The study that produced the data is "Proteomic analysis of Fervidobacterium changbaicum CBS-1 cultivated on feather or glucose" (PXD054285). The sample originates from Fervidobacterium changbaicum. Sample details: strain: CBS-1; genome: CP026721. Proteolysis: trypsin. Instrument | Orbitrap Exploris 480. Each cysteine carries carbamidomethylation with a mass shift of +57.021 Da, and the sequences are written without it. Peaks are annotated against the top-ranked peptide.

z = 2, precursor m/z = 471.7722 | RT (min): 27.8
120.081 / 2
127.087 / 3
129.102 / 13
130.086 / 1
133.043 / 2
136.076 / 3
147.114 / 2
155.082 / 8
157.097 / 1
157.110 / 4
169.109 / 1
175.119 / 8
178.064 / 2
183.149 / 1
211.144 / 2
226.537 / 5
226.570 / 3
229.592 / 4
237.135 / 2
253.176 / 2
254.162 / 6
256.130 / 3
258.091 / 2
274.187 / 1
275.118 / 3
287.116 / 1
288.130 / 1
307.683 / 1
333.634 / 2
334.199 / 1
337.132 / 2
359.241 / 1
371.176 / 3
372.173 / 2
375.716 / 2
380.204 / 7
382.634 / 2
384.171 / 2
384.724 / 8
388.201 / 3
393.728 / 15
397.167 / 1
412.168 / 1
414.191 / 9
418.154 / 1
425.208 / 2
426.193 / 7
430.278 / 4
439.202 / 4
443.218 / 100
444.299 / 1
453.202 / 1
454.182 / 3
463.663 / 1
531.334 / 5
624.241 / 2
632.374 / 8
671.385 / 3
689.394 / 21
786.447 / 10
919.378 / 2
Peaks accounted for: 175.119 [y1], 359.241 [y3], 430.278 [y4], 632.374 [y6], 689.394 [y7], 786.447 [y8], 393.728 [y8++], 157.097 [b2], 157.110 [y1-H2O], 307.683 [y6-H2O++], 671.385 [y7-H2O], 384.724 [y8-H2O++], 129.102 [a2], 256.130 [internal PGT]
ID: GVPGTTAAIR
P(correct): 0.99
Modifications: none
Formula: C40H71N13O13
Explained intensity: 31%
Bonds covered: 6 of 9
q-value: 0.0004
From protein: DUF3798 domain-containing protein (CBS1_05965, A0ABX5QSL4)
Protein's organism: Fervidobacterium changbaicum
Measured neutral mass: 941.530 Da
Order taken from the database: G1-V2, A8-I9